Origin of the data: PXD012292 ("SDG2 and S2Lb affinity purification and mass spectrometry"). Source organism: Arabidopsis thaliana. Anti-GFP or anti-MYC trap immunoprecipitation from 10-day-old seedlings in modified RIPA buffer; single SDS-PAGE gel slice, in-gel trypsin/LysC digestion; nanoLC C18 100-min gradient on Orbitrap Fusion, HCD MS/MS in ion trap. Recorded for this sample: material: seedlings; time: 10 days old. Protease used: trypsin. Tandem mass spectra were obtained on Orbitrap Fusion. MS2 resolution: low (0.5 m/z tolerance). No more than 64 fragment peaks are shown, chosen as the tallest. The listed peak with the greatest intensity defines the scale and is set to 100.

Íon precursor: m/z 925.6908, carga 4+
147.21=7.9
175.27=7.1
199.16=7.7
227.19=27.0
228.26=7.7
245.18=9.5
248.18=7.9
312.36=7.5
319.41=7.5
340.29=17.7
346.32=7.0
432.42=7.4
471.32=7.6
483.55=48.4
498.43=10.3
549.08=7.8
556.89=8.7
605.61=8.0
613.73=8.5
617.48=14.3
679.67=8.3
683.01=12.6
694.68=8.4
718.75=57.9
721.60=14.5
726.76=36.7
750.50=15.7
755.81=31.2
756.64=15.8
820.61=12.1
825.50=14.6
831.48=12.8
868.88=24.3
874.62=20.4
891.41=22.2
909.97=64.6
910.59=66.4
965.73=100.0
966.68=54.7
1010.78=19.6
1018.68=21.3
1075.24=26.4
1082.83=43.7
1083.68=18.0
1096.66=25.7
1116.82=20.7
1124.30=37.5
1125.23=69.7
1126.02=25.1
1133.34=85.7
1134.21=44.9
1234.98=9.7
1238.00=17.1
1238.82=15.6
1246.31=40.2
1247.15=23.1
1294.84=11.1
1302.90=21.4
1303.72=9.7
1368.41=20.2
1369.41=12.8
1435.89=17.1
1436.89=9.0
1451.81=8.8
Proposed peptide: RPEDIGAGDQGHM(ox)FGYATDETPELMPLSHVLATK (confidence 85%) / RPEDIGAGDQGHMFGYATDETPELM(ox)PLSHVLATK (confidence 10%)
Formula: C160H247N43O54S2
Mass error: -0.1 ppm
Matched intensity: 53%
Backbone bonds with an ion: 13 of 33
Neutral mass: 3698.734 Da
Fragment matches (first sequence): 965.73: y9; 1133.34: b21²⁺; 909.97: b17²⁺; 718.75: y13²⁺; 966.68: y9 M+1; 483.55: y9²⁺; 1082.83: b20²⁺; 1246.31: b23²⁺; 1124.30: b21-H2O²⁺; 755.81: y7 or b21³⁺; 1096.66: y10 or b11; 891.41: y16²⁺; 1302.90: b24²⁺ or y23²⁺; 874.62: b16²⁺; 1368.41: b25²⁺; 1435.89: y13; 721.60: b7-H2O; 617.48: b12²⁺; 831.48: b23³⁺; 498.43: b4; 1436.89: y13 M+1; 605.61: y11²⁺; 147.21: y1; 248.18: y2; 319.41: y3; 432.42: y4